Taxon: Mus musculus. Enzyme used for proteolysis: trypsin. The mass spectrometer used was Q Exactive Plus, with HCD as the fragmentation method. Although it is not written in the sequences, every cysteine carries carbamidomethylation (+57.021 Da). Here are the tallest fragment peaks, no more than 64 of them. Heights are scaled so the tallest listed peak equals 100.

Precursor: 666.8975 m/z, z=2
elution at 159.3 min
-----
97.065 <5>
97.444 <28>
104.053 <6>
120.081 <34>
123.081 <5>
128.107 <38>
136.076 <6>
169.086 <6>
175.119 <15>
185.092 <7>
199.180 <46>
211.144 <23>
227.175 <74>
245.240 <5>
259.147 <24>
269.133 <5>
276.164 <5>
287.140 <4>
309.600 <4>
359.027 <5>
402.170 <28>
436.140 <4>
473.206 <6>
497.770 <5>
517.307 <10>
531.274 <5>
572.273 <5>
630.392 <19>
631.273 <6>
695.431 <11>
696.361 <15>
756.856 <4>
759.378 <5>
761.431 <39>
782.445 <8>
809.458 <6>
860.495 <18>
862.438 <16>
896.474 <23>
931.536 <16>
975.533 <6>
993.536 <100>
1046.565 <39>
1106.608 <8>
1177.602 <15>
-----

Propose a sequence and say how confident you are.
ILLPSLSSFISR, 99%

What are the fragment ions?
ion	m/z
Imm-F	120.081
y1	175.119
PS internal	185.092
a2	199.180
LP internal	211.144
b2	227.175
y6	696.361
y7	809.458
y8	896.474
y9-18	975.533
y9	993.536
y10	1106.608

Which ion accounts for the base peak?
At m/z 993.536: y9, corresponding to the last 9 residues (PSLSSFISR), charge 1+.